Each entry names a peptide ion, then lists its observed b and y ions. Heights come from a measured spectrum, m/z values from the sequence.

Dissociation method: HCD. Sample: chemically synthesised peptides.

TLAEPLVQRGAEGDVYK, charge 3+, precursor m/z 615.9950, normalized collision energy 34
[147.113,440] <y1>
[215.139,769] <b2>
[286.176,220] <b3>
[310.176,509] <y2>
[409.245,170] <y3>
[415.219,30] <b4>
[512.271,360] <b5>
[524.271,20] <y4>
[581.293,80] <y5>
[611.315,100] <y11^2>
[667.857,70] <y12^2>
[710.336,50] <y6>
[716.383,999] <y13^2>
[780.904,100] <y14^2>
[816.423,549] <y15^2>
[838.394,60] <y8>
[852.483,10] <b8>
[872.965,20] <y16^2>
[994.495,20] <y9>
[1221.622,50] <y11>
[1334.706,20] <y12>
[1431.759,50] <y13>

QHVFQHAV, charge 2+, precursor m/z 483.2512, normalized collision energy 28
[118.086,96] <y1>
[189.123,346] <y2>
[266.125,365] <b2>
[326.182,807] <y3>
[365.193,211] <b3>
[389.193,461] <b6^2>
[419.222,480] <y7^2>
[424.712,557] <b7^2>
[454.241,173] <y4>
[512.262,307] <b4>
[601.309,999] <y5>
[640.320,230] <b5>
[700.378,980] <y6>
[837.437,58] <y7>
[848.416,38] <b7>

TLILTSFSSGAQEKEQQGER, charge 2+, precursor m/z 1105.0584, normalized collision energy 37
[175.119,90] <y1>
[215.139,999] <b2>
[328.223,490] <b3>
[361.183,100] <y3>
[441.307,60] <b4>
[489.242,70] <y4>
[542.355,30] <b5>
[617.300,180] <y5>
[630.302,20] <y11^2>
[673.818,30] <y12^2>
[717.334,30] <y13^2>
[746.343,130] <y6>
[790.869,30] <y14^2>
[834.385,30] <y15^2>
[874.438,170] <y7>
[884.908,40] <y16^2>
[941.451,30] <y17^2>
[997.993,20] <y18^2>
[1003.480,100] <y8>
[1131.539,90] <y9>
[1202.576,80] <y10>
[1259.597,190] <y11>
[1346.630,200] <y12>
[1433.661,290] <y13>
[1580.730,140] <y14>
[1667.762,170] <y15>
[1768.810,130] <y16>
[1881.894,30] <y17>